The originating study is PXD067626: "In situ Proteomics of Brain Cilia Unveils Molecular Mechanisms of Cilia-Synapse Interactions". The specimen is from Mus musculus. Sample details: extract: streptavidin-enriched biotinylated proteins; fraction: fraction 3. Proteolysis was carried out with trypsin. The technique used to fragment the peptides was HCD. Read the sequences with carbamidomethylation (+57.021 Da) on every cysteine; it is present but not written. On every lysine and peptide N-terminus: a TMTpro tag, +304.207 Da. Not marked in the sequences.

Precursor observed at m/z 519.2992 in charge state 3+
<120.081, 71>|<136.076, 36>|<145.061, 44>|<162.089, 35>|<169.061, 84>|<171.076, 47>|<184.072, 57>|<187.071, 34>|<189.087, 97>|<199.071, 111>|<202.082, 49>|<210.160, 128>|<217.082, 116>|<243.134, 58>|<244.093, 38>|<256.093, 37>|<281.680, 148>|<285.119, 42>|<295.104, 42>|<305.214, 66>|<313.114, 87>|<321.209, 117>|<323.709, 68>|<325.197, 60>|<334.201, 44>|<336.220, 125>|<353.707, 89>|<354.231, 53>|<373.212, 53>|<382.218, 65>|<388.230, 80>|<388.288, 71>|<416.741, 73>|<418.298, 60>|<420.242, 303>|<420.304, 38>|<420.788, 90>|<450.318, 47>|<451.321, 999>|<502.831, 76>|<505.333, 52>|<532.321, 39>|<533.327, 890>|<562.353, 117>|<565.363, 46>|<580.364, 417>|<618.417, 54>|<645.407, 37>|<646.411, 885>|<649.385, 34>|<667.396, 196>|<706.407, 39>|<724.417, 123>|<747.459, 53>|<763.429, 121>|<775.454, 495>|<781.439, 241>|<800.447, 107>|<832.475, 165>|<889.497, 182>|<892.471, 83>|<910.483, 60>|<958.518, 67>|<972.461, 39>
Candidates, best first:
1. DILEGGSEK 99%
Modified residues: only the fixed ones
Molecular formula: C55[13C]14H116N12[15N]4O23
Mass error: +0.5 ppm
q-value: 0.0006
Protein: Synaptotagmin-3 (Syt3, O35681)
Protein positions: 418-426
Explained peaks: 145.061 is internal GS, 169.061 is internal EG-H2O, 184.072 is internal GGS-H2O, 187.071 is internal EG, 189.087 is internal SE-CO, 199.071 is internal SE-H2O, 202.082 is internal GGS, 217.082 is internal SE, 243.134 is internal LE, 244.093 is internal EGG, 281.680 is y2-H2O^2, 305.214 is tag ion, 325.197 is y3-H2O^2, 334.201 is y3^2, 353.707 is y4-H2O^2, 382.218 is y5-H2O^2, 420.242 is b1, 451.321 is y1, 505.333 is a2, 533.327 is b2, 562.353 is y2-H2O, 580.364 is y2, 618.417 is a3, 646.411 is b3, 649.385 is y3-H2O, 667.396 is y3, 706.407 is y4-H2O, 724.417 is y4, 747.459 is a4, 763.429 is y5-H2O, 775.454 is b4, 781.439 is y5, 832.475 is b5, 889.497 is b6, 892.471 is y6-H2O, 910.483 is y6, 958.518 is b7-H2O